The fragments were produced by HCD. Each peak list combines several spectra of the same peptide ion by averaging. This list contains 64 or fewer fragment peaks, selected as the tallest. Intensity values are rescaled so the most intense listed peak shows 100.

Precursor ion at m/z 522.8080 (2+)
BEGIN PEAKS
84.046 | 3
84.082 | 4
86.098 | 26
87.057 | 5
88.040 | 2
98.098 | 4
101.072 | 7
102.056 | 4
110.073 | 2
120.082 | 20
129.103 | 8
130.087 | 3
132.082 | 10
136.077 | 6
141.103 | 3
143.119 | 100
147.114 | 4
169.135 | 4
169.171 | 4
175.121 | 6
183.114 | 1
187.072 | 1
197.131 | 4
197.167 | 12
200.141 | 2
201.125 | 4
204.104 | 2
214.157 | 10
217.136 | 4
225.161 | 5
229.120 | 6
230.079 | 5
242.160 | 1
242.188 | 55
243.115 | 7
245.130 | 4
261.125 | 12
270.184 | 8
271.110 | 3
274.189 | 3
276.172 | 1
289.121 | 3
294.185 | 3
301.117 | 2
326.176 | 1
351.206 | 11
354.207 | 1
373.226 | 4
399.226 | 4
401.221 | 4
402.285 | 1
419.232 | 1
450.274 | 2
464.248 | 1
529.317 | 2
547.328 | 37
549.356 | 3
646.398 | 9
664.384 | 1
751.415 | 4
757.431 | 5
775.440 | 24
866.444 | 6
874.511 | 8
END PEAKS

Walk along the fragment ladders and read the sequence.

Precursor record: m/z 522.8080 | charge 2+ | neutral mass 1043.601 Da.

y series, read from the C-terminus, beginning at water plus a proton (19.018):
y1 147.114: +128.096 = K
y2 294.185: +147.071 = F
y3 351.206: +57.021 = G
y4 450.274: +99.068 = V
y5 547.328: +97.054 = P
y6 646.398: +99.070 = V
y7 775.440: +129.042 = E
y8 874.511: +99.071 = V
What is left from the last y ion to MH+: 170.10 = a gap that could be A + V, or G + L/I

b series read N-terminus first; origin at a proton (1.007):
b2 270.184: +269.177 = a gap that could be L/I + R
b3 399.226: +129.042 = E

These steps get as far as [gap 170.10]VEVPVGFK, leaving the gaps open.

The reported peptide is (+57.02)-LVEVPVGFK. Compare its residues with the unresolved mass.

170.10 = (+57.02)-L (calculated 170.106)
Whole peptide: calculated 1043.602 Da, measured 1043.601.

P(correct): 99%
Fragment ions:
147.11 → y1+
294.19 → y2+
351.21 → y3+
450.27 → y4+
547.33 → y5+
646.40 → y6+
775.44 → y7+
874.51 → y8+
270.18 → b2+
399.23 → b3+
129.10 → y1-H2O+
130.09 → y1-NH3+
276.17 → y2-H2O+
757.43 → y7-H2O+
143.12 → a1+
242.19 → a2+
169.14 → int(VP-CO)
197.13 → int(VP)
201.13 → int(VE-CO)
229.12 → int(VE)
326.18 → int(EVP)
401.22 → int(PVGF)
84.05 → imm E-H2O
84.08 → imm K-NH3
86.10 → imm L/I
102.06 → imm E
120.08 → imm F